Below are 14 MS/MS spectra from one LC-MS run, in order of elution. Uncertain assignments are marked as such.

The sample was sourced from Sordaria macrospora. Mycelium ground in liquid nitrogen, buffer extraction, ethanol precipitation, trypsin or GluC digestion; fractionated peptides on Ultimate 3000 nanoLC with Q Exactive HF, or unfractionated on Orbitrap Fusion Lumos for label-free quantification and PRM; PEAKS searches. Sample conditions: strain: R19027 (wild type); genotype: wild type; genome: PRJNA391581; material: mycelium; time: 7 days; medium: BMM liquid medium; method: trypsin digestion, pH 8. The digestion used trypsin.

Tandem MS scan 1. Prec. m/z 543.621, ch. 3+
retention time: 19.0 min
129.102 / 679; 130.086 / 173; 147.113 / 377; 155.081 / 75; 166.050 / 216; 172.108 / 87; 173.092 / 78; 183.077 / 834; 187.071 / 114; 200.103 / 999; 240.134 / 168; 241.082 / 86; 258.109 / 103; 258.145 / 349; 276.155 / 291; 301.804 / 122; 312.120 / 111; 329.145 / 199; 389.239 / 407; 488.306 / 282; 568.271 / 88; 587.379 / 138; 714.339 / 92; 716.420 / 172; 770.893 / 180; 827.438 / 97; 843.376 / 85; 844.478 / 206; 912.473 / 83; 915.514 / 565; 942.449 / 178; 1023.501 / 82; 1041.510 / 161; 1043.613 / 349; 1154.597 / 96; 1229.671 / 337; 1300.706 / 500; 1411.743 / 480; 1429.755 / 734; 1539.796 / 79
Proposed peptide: AQEAGEKAQEVVLEK, 0.99
Mods: none
Calculated monoisotopic mass: 1627.8417 Da
Share of listed intensity explained: 85%
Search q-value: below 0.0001
Ions assigned: 129.102 is y1-H2O; 130.086 is y1-NH3; 147.113 is y1; 172.108 is a2; 183.077 is b2-NH3; 187.071 is int(GE); 200.103 is b2; 258.109 is int(QE); 258.145 is y2-H2O; 276.155 is y2; 312.120 is b3-NH3; 329.145 is b3; 389.239 is y3; 488.306 is y4; 587.379 is y5; 714.339 is b7; 716.420 is y6; 770.893 is y14-NH3²⁺; 844.478 is y7; 915.514 is y8; 1043.613 is y9; 1229.671 is y11; 1300.706 is y12; 1411.743 is y13-H2O; 1429.755 is y13; 1539.796 is y14-H2O

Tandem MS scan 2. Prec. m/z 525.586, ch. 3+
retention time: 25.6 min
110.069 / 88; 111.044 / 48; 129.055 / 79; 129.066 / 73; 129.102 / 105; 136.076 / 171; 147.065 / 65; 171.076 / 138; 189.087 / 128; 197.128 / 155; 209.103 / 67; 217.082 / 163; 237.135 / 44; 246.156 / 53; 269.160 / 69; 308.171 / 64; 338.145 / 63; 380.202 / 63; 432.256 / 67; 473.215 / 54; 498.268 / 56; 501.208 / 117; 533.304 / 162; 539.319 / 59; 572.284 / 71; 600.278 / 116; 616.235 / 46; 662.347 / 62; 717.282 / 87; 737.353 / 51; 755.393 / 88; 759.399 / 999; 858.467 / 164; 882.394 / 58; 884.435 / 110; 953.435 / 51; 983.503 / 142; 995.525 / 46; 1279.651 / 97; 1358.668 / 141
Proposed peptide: TDPFSNGPPISTADR, 0.90
Mods: none
Calculated monoisotopic mass: 1573.7372 Da
Share of listed intensity explained: 38%
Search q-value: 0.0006
Ions assigned: 189.087 is a2; 217.082 is b2; 380.202 is y7²⁺; 600.278 is int(PFSNGP); 662.347 is y6; 737.353 is y14²⁺; 759.399 is y7; 1358.668 is y13

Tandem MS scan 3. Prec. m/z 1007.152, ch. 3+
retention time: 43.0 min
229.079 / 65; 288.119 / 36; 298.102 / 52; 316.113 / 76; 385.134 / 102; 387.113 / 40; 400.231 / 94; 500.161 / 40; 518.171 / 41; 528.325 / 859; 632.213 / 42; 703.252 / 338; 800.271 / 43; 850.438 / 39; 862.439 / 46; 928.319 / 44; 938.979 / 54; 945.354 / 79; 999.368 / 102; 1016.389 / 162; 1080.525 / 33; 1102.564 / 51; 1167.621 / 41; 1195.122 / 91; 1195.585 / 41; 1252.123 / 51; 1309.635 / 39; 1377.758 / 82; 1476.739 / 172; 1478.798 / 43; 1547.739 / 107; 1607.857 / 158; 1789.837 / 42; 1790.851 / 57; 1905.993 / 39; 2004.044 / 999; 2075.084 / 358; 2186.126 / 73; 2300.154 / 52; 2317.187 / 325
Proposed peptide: [Acetyl]-ADSSDNANQAPAIDETPISPSRPDPQRK, 0.90
Mods: acetylation on the N-terminus
Calculated monoisotopic mass: 3018.4279 Da
Share of listed intensity explained: 81%
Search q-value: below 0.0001
Ions assigned: 229.079 is b2; 288.119 is a3; 298.102 is b3-H2O; 316.113 is b3; 385.134 is b4-H2O; 500.161 is b5-H2O; 518.171 is b5; 528.325 is y4; 632.213 is b6; 703.252 is b7; 800.271 is b8-NH3; 928.319 is b9-NH3; 945.354 is b9; 999.368 is b10-NH3; 1016.389 is b10; 1167.621 is y10; 1377.758 is y12; 1478.798 is y13; 1607.857 is y14; 2004.044 is y18; 2075.084 is y19; 2186.126 is y20-NH3; 2300.154 is y21-NH3; 2317.187 is y21

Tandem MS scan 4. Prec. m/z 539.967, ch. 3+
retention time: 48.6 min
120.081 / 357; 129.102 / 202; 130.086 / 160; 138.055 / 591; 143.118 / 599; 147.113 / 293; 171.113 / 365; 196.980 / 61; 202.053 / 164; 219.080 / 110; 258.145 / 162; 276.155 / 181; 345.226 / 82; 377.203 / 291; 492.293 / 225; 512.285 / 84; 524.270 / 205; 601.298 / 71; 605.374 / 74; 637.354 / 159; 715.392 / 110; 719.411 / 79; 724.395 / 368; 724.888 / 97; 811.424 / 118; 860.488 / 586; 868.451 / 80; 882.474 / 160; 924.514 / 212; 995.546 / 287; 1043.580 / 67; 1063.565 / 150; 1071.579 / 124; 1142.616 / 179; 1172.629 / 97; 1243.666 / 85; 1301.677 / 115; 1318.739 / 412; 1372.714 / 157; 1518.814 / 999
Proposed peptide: VAEVRPESILFTEK, 0.99
Mods: none
Calculated monoisotopic mass: 1616.8774 Da
Share of listed intensity explained: 57%
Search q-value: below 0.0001
Ions assigned: 120.081 is imm. F; 129.102 is y1-H2O; 130.086 is y1-NH3; 143.118 is a2; 147.113 is y1; 171.113 is b2; 258.145 is y2-H2O; 276.155 is y2; 377.203 is y3; 524.270 is y4; 637.354 is y5; 715.392 is y12-H2O²⁺; 724.395 is y12²⁺; 868.451 is b8; 1063.565 is y9; 1318.739 is y11; 1518.814 is y13
Probable second peptide in the scan: KGGPATVTDANLFLGR [z=3] - 345.226 is y3; 492.293 is y4; 512.285 is b6; 605.374 is y5

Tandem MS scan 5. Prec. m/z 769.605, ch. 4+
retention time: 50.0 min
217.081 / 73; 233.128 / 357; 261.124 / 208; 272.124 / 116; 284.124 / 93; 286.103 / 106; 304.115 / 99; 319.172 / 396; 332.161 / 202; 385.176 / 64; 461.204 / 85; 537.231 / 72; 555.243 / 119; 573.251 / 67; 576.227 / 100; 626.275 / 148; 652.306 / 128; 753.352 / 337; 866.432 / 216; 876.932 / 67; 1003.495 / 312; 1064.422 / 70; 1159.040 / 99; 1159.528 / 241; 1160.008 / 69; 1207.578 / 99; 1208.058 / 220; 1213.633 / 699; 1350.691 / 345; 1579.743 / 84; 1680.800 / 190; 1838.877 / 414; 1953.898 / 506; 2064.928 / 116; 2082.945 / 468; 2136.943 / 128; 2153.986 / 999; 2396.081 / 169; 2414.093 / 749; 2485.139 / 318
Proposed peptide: STTDSVAPYAEDSATNDHPIHITFADGSR, 0.99
Mods: none
Calculated monoisotopic mass: 3074.3854 Da
Share of listed intensity explained: 85%
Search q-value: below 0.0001
Ions assigned: 217.081 is int(TD); 233.128 is int(PY-CO); 261.124 is int(PY); 272.124 is b3-H2O; 286.103 is int(TDS-H2O); 304.115 is int(TDS); 319.172 is y3; 332.161 is int(APY); 461.204 is int(PYAE); 573.251 is b6-H2O; 576.227 is int(PYAED); 652.306 is y6; 753.352 is y7; 866.432 is y8; 1003.495 is y9; 1213.633 is y11; 1350.691 is y12; 1680.800 is y15; 1838.877 is y17; 1953.898 is y18; 2064.928 is y19-H2O; 2082.945 is y19; 2136.943 is y20-NH3; 2153.986 is y20; 2396.081 is y22-H2O; 2414.093 is y22; 2485.139 is y23

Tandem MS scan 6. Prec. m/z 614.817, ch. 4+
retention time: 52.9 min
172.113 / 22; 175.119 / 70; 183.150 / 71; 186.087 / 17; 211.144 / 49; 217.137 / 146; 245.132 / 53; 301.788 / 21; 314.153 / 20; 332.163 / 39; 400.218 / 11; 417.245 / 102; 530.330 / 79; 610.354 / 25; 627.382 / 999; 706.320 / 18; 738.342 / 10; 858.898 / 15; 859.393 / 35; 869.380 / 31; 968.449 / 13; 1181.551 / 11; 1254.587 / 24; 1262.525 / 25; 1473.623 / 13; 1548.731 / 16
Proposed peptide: MLSMSNM[Oxidation]KHDAIVGQGIPIIER, 0.55; else MLSM[Oxidation]SNMKHDAIVGQGIPIIER, 0.35
These differ only in where the modification sits.
Ions assigned under the best match: 175.119 is y1; 183.150 is int(IP-CO); 186.087 is int(GQ); 211.144 is int(IP); 217.137 is a2; 245.132 is b2; 314.153 is b3-H2O; 332.163 is b3; 400.218 is y3-NH3; 417.245 is y3; 530.330 is y4; 610.354 is y5-NH3; 627.382 is y5; 858.898 is b16²⁺; 1262.525 is b11

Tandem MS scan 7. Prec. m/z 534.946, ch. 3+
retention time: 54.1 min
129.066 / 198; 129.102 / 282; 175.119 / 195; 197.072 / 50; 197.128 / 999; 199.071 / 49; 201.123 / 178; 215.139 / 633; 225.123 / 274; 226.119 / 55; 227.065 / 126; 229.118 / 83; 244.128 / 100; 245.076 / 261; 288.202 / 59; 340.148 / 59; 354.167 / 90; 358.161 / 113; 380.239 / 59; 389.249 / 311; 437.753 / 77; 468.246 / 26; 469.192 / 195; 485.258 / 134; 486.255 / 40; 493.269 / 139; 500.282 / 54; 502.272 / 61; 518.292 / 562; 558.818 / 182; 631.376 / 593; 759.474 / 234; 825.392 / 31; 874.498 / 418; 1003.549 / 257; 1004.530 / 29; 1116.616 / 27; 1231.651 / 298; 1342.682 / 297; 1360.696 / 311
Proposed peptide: EIEDLEDKLETIR, 0.99
Mods: none
Calculated monoisotopic mass: 1601.8148 Da
Share of listed intensity explained: 77%
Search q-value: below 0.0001
Ions assigned: 175.119 is y1; 201.123 is int(DL-CO); 215.139 is a2; 225.123 is b2-H2O; 227.065 is int(ED-H2O); 229.118 is int(DL); 244.128 is int(DK); 245.076 is int(ED); 288.202 is y2; 340.148 is int(IED-H2O); 354.167 is b3-H2O; 358.161 is int(IED); 380.239 is y6²⁺; 389.249 is y3; 437.753 is y7²⁺; 469.192 is b4-H2O; 486.255 is int(LEDK); 493.269 is y8-H2O²⁺; 500.282 is y4-H2O; 502.272 is y8²⁺; 518.292 is y4; 558.818 is y9²⁺; 631.376 is y5; 759.474 is y6; 874.498 is y7; 1003.549 is y8; 1116.616 is y9; 1231.651 is y10; 1342.682 is y11-H2O; 1360.696 is y11

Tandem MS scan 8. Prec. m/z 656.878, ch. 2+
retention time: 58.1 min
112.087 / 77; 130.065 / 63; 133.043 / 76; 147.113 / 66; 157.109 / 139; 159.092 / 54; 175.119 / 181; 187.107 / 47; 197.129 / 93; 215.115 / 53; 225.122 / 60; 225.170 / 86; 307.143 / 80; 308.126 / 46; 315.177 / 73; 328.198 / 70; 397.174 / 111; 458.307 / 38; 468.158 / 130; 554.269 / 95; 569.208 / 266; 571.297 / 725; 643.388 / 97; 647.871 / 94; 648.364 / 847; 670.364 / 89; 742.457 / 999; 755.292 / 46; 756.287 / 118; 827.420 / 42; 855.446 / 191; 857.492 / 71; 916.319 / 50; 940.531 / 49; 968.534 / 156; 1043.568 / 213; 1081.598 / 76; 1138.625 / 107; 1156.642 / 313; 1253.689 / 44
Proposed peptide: RIWDVGQILGR, 0.99
Mods: none
Calculated monoisotopic mass: 1311.7412 Da
Share of listed intensity explained: 76%
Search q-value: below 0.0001
Ions assigned: 112.087 is imm. R-NH3; 157.109 is y1-H2O; 159.092 is imm. W; 175.119 is y1; 215.115 is y2-NH3; 328.198 is y3-NH3; 458.307 is y4; 554.269 is b4-NH3; 571.297 is b4; 643.388 is y6; 647.871 is prec-H2O²⁺; 648.364 is prec-NH3²⁺; 670.364 is b5; 742.457 is y7; 855.446 is b7; 857.492 is y8; 940.531 is a8; 968.534 is b8; 1043.568 is y9; 1081.598 is b9; 1138.625 is b10; 1156.642 is y10

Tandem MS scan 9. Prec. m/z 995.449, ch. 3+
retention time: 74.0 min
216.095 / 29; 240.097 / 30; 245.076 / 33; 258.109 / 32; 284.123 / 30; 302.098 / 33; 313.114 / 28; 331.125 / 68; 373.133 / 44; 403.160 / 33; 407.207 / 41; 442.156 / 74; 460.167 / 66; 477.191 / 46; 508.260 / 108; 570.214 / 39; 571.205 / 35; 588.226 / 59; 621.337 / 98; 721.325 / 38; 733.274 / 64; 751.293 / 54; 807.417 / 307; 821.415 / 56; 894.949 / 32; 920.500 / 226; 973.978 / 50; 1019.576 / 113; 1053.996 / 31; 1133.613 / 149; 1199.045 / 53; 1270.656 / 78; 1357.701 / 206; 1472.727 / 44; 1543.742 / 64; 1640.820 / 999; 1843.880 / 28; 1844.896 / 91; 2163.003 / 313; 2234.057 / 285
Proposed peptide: SAGDEQYAGC[Carbamidomethyl]TGFPADSHNVIWLTMTR, 0.99
Mods: carbamidomethylation on C10
Calculated monoisotopic mass: 2983.3229 Da
Share of listed intensity explained: 93%
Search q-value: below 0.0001
Ions assigned: 216.095 is b3; 240.097 is int(EQ-H2O); 245.076 is int(DE); 258.109 is int(EQ); 284.123 is int(PAD); 302.098 is int(GDE); 313.114 is b4-H2O; 331.125 is b4; 373.133 is int(DEQ); 407.207 is y3; 442.156 is b5-H2O; 460.167 is b5; 508.260 is y4; 570.214 is b6-H2O; 571.205 is b6-NH3; 588.226 is b6; 621.337 is y5; 733.274 is b7-H2O; 751.293 is b7; 807.417 is y6; 920.500 is y7; 1019.576 is y8; 1133.613 is y9; 1199.045 is y21²⁺; 1270.656 is y10; 1357.701 is y11; 1472.727 is y12; 1543.742 is y13; 1640.820 is y14; 1844.896 is y16; 2163.003 is y19; 2234.057 is y20

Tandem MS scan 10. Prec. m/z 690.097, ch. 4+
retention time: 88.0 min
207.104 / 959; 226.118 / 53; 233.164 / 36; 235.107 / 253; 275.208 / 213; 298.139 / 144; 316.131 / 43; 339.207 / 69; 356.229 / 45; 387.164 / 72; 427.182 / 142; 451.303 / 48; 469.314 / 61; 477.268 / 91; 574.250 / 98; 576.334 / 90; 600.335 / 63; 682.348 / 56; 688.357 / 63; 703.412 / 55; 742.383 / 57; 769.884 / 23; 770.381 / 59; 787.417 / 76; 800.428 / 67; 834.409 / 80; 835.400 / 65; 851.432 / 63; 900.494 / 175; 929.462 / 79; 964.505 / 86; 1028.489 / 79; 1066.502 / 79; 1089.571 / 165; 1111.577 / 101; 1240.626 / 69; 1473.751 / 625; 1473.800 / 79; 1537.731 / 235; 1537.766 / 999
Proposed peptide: SFLNKLWEAMPAEEFIQM[Oxidation]VSDKK, 0.99
Mods: oxidation on M18
Calculated monoisotopic mass: 2756.3554 Da
Share of listed intensity explained: 58%
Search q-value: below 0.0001
Ions assigned: 235.107 is b2; 275.208 is y2; 298.139 is int(PAE); 356.229 is int(LNK); 387.164 is int(WEA); 427.182 is int(PAEE); 469.314 is int(LNKL); 477.268 is y4; 574.250 is int(PAEEF); 576.334 is y5; 703.412 is b6; 834.409 is y7-NH3; 851.432 is y7; 964.505 is y8; 1089.571 is b9; 1111.577 is y9; 1240.626 is y10; 1473.751 is y13-CH4SO; 1537.766 is y13

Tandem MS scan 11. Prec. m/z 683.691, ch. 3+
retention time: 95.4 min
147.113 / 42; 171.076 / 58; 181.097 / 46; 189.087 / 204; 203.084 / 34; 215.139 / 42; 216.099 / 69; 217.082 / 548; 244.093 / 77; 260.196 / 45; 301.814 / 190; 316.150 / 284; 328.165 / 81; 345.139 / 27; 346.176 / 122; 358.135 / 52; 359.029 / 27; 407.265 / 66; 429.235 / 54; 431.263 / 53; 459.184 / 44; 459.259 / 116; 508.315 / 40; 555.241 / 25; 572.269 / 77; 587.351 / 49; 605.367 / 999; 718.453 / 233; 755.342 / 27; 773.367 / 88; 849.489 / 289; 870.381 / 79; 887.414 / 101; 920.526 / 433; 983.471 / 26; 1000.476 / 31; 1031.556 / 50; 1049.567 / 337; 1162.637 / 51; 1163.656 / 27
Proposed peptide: SEVLTNENIEAMLPTFLK, 0.99
Mods: none
Calculated monoisotopic mass: 2048.0500 Da
Share of listed intensity explained: 88%
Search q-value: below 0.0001
Ions assigned: 147.113 is y1; 189.087 is a2; 203.084 is int(AM); 215.139 is int(LT); 216.099 is int(TN); 217.082 is b2; 244.093 is int(NE); 260.196 is y2; 316.150 is b3; 328.165 is int(PTF-H2O); 345.139 is int(TNE); 346.176 is int(PTF); 358.135 is int(NEN); 407.265 is y3; 429.235 is b4; 459.184 is int(TNEN); 459.259 is int(LPTF); 508.315 is y4; 587.351 is y5-H2O; 605.367 is y5; 718.453 is y6; 773.367 is b7; 849.489 is y7; 870.381 is b8-NH3; 887.414 is b8; 920.526 is y8; 983.471 is b9-NH3; 1031.556 is y9-H2O; 1049.567 is y9

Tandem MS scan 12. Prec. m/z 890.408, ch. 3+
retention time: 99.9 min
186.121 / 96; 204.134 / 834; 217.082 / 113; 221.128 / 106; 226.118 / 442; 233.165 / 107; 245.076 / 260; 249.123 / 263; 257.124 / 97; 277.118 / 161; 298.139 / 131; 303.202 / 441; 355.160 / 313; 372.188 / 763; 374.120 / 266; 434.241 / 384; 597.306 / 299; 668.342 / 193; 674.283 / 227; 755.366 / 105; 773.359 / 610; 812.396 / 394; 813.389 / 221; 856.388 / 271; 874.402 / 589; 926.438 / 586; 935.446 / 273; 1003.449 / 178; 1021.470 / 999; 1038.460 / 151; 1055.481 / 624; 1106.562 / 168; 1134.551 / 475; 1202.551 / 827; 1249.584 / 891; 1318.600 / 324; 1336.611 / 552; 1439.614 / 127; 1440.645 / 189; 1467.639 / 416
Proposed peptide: SWRDEVTFLDSMFENGSAYMVGK, 0.99
Mods: none
Calculated monoisotopic mass: 2668.1938 Da
Share of listed intensity explained: 78%
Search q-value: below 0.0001
Ions assigned: 204.134 is y2; 217.082 is int(DE-CO); 221.128 is int(TF-CO); 245.076 is int(DE); 249.123 is int(TF); 277.118 is int(FE); 303.202 is y3; 434.241 is y4; 597.306 is y5; 668.342 is y6; 674.283 is b5; 755.366 is y7; 773.359 is b6; 812.396 is y8; 856.388 is b7-H2O; 874.402 is b7; 926.438 is y9; 1021.470 is b8; 1038.460 is y10-NH3; 1055.481 is y10; 1106.562 is a9; 1134.551 is b9; 1202.551 is y11; 1249.584 is b10; 1318.600 is b11-H2O; 1336.611 is b11; 1467.639 is b12

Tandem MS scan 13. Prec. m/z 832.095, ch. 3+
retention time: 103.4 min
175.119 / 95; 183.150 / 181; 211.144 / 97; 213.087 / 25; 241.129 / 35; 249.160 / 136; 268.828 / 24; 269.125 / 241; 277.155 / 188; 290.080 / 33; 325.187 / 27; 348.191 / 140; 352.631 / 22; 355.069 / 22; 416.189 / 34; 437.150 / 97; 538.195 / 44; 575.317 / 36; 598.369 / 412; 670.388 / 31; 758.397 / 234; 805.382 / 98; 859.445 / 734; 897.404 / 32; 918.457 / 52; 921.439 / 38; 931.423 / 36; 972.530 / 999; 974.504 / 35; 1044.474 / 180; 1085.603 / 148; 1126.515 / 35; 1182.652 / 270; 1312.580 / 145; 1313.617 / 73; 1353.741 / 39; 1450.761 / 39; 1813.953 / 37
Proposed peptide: YLALFC[Carbamidomethyl]EFPGNPILTC[Carbamidomethyl]PNLVR, 0.99
Mods: carbamidomethylation on C6 and carbamidomethylation on C16
Calculated monoisotopic mass: 2493.2549 Da
Share of listed intensity explained: 87%
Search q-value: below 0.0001
Ions assigned: 175.119 is y1; 183.150 is int(PI-CO); 211.144 is int(PI); 249.160 is a2; 269.125 is int(PGN); 277.155 is b2; 290.080 is int(C[Carbamidomethyl]E); 325.187 is int(NPI); 348.191 is b3; 437.150 is int(FC[Carbamidomethyl]E); 598.369 is y5; 758.397 is y6; 859.445 is y7; 897.404 is b7; 972.530 is y8; 1044.474 is b8; 1085.603 is y9; 1182.652 is y10; 1312.580 is b11; 1353.741 is y12; 1450.761 is y13

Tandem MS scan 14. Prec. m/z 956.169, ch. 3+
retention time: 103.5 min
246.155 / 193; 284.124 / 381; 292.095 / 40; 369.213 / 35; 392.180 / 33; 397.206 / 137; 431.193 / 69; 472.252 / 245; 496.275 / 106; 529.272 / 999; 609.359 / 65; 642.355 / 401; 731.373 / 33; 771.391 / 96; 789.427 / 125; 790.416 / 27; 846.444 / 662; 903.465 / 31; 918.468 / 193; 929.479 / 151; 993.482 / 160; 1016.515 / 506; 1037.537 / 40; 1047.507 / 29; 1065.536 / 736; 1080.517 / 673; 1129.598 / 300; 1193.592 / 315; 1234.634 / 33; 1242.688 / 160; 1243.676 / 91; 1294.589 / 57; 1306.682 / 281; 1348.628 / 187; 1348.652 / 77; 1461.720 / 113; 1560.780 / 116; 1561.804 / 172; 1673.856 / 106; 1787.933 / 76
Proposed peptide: KIEGSQQFFPADLVLLSM[Oxidation]GFLGPEAR, 0.99
Mods: oxidation on M18
Calculated monoisotopic mass: 2865.4735 Da
Share of listed intensity explained: 88%
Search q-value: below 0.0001
Ions assigned: 246.155 is y2; 284.124 is int(PAD); 292.095 is int(SM[Oxidation]G); 397.206 is int(PADL); 431.193 is int(FPAD); 472.252 is y4; 496.275 is int(PADLV); 529.272 is y5; 609.359 is int(PADLVL); 642.355 is y6; 731.373 is b13²⁺; 771.391 is b7; 789.427 is y7; 846.444 is y8; 918.468 is b8; 929.479 is y9-CH4SO; 993.482 is y9; 1016.515 is y10-CH4SO; 1037.537 is a9; 1065.536 is b9; 1080.517 is y10; 1129.598 is y11-CH4SO; 1193.592 is y11; 1242.688 is y12-CH4SO; 1306.682 is y12; 1348.652 is b12; 1461.720 is b13